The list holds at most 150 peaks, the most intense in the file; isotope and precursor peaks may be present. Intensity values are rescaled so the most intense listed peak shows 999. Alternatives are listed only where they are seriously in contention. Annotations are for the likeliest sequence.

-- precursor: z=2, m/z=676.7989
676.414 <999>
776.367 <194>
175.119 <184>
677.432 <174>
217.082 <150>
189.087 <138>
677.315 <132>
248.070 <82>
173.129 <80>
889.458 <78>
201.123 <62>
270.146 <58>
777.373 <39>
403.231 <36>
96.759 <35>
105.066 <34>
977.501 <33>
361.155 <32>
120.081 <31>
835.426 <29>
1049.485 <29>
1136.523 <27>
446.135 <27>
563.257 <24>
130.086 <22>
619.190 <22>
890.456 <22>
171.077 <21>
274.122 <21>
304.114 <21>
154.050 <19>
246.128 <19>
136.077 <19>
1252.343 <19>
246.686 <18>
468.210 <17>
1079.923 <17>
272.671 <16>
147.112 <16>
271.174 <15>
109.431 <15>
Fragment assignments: 175.119 -> y1 +R, 403.231 -> y3 +VE, 563.257 -> y4 +C[+57.0215], 776.367 -> y6 +VN, 889.458 -> y7 +I, 1049.485 -> y8 +C[+57.0215], 1136.523 -> y9 +S, 217.082 -> b2 +SE, 304.114 -> b3 +S, 446.135 -> b4-H2O, 189.087 -> a2, 246.128 -> int(C[+57.0215]I-CO), 248.070 -> int(SC[+57.0215]), 274.122 -> int(C[+57.0215]I), 361.155 -> int(SC[+57.0215]I), 777.373 -> y6 isotope, 890.456 -> y7 isotope
Top hit: SESC[+57.0215]IVNC[+57.0215]VER, probability 0.99
Calculated monoisotopic mass: 1351.5860 Da | Precursor mass error: -2.1 ppm | Source protein: Mitochondrial import inner membrane translocase subunit (TRIADDRAFT_26075, B3RXC7) | Observed mass: 1351.583 Da

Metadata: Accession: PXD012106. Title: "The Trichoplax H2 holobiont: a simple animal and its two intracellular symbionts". Biological source: Trichoplax sp. H2. Sample conditions: material: whole animals. Digestion was done with trypsin. Instrument and fragmentation method: Q Exactive, HCD.